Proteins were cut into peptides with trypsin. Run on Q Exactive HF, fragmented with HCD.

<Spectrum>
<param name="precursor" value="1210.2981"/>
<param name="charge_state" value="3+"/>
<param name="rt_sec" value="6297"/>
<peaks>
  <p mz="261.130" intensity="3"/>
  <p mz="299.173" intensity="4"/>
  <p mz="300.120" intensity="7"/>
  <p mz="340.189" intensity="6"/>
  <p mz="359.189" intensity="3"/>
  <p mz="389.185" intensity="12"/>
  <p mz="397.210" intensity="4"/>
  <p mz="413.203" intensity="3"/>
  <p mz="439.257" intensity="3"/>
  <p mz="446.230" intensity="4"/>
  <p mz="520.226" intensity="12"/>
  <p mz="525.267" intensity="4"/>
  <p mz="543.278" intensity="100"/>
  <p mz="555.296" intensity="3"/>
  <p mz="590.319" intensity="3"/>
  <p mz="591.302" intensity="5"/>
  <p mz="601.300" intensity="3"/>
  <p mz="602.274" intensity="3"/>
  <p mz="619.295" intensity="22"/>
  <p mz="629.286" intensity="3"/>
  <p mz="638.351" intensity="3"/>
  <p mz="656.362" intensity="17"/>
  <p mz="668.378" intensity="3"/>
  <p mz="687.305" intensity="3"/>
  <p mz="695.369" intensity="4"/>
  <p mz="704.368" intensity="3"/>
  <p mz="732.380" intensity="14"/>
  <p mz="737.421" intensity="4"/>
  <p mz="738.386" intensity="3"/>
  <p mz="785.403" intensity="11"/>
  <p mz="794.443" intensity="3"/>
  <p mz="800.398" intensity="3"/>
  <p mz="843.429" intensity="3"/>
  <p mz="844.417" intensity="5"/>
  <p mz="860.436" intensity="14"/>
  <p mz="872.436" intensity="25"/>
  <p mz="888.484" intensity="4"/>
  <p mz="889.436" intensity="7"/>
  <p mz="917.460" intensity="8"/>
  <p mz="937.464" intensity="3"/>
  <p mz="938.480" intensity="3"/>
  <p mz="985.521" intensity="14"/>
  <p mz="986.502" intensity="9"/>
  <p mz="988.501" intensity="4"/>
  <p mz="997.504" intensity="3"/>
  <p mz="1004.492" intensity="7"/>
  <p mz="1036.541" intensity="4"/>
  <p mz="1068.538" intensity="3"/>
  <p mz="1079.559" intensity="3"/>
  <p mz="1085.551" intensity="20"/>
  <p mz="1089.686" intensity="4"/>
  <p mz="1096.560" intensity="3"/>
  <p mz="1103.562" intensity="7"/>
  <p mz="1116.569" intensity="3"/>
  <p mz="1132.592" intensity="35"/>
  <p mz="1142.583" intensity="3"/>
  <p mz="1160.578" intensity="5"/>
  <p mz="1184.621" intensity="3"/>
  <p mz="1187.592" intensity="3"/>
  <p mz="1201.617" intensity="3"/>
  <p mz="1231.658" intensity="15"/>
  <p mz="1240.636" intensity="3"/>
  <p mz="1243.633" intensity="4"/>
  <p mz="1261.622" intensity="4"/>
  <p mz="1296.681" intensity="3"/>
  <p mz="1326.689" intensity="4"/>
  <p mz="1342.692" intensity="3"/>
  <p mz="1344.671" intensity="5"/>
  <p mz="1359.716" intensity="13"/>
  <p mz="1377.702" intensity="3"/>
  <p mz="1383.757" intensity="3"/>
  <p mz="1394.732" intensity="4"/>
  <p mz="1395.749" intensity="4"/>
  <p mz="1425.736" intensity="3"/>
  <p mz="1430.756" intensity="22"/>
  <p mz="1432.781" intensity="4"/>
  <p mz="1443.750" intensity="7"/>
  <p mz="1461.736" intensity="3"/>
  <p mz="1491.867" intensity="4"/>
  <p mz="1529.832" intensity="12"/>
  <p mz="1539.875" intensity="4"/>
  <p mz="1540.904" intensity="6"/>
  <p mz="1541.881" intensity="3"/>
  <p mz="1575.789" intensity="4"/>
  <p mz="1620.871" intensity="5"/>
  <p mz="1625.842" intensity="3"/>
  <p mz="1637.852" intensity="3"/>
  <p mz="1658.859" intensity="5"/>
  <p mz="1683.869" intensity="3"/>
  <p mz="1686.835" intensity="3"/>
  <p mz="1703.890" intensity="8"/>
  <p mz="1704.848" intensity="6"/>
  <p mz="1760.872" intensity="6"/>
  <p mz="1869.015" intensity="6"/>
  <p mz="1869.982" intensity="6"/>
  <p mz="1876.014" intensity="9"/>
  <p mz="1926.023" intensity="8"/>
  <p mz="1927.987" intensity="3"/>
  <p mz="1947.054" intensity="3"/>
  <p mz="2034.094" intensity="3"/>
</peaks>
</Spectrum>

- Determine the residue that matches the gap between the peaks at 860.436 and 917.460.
  Here the gap is 57.024, a match for glycine (G) with its residue mass of 57.021.

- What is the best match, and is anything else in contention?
  M(+15.99)LQMVLQGSVGTTVNQGPLEVAQVFLSEIPSDPK
ID confidence: 0.99
Competing matches: none close

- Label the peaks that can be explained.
  359.189 y3, 446.230 y4, 543.278 y5, 656.362 y6, 785.403 y7, 872.436 y8, 985.521 y9, 1132.592 y10, 1231.658 y11, 1359.716 y12, 1430.756 y13, 1529.832 y14, 1658.859 y15, 1869.015 y17, 1926.023 y18, 1184.621 y22++, 261.130 b2, 389.185 b3, 520.226 b4, 619.295 b5, 732.380 b6, 860.436 b7, 917.460 b8, 1004.492 b9, 1103.562 b10, 1160.578 b11, 1261.622 b12, 1461.736 b14, 1575.789 b15, 1760.872 b17, 525.267 y5-H2O, 638.351 y6-H2O, 1342.692 y12-NH3, 555.296 b5-CH4SO, 602.274 b5-NH3, 668.378 b6-CH4SO, 1085.551 b10-H2O, 1142.583 b11-H2O, 1243.633 b12-H2O, 1344.671 b13-H2O, 1443.750 b14-H2O, 1686.835 b16-NH3, 591.302 a5, 299.173 int LQG, 300.120 int PSD, 340.189 int PLE, 397.210 int GPLE, 413.203 int IPSD, 439.257 int PLEV